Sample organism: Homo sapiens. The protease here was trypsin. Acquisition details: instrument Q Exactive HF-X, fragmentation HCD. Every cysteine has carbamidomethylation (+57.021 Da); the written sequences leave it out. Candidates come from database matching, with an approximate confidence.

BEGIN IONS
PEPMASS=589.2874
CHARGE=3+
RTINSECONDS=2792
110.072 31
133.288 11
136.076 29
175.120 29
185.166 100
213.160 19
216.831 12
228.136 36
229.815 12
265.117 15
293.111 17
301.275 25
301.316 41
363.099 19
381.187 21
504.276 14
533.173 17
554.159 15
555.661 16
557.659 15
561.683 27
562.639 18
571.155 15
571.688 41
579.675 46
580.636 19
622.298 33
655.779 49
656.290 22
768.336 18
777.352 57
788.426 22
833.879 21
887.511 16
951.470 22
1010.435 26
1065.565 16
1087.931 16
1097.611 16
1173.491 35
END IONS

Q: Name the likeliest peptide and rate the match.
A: VIGSVHYEMQSSICR, 0.99

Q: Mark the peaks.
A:
  110.072 immonium H
  136.076 immonium Y
  175.120 y(1)
  185.166 a(2)
  213.160 b(2)
  265.117 internal-YE-CO
  293.111 internal-YE
  381.187 internal-GSVH
  622.298 y(5)
  655.779 y(10)²⁺
  768.336 y(13)-H2O²⁺
  777.352 y(13)²⁺
  833.879 y(14)²⁺
  1010.435 y(8)
  1173.491 y(9)

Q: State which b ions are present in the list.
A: b2.

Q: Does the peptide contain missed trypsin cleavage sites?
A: Missed sites: 0.

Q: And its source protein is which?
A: Cysteine-rich secretory protein LCCL domain-containing 1 (CRISPLD1, Q9H336), residues 324 to 338.